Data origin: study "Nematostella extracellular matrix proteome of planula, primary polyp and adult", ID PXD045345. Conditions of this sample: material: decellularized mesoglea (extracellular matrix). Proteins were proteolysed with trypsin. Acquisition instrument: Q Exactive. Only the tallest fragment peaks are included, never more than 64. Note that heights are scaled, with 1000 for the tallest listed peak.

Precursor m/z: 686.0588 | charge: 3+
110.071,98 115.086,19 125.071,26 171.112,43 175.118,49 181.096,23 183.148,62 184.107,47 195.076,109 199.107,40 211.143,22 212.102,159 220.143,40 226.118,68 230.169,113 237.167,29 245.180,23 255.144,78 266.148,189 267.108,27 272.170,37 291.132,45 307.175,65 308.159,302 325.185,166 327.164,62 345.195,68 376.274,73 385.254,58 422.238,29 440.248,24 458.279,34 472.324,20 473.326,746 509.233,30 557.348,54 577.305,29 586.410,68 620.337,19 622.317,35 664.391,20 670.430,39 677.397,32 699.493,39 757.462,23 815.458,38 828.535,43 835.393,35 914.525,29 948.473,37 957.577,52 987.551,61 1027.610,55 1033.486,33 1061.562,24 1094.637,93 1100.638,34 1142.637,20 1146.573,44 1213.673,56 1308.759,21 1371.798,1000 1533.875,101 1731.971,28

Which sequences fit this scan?
- NPLPTPQTLHEELIPK[TMT6plex], probability 99%

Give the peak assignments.
y1 (376.274); y2 (473.326); y2(2+) (237.167); y3 (586.410); y4 (699.493); y5 (828.535); y6 (957.577); y7 (1094.637); y9 (1308.759); y11 (1533.875); y13 (1731.971); b2 (212.102); b3 (325.185); b4 (422.238); b6 (620.337); y14-NH3(2+) (914.525); b2-NH3 (195.076); b3-H2O (307.175); b3-NH3 (308.159); a2 (184.107); internal PT-CO (171.112); internal PT-H2O (181.096); internal PL-CO (183.148); internal PT (199.107); internal PL (211.143); internal PQ (226.118); internal HE (267.108); internal TPQ (327.164); internal PQTL (440.248); internal LHEE (509.233); internal PQTLH (577.305); imm H (110.071); intact tag (230.169)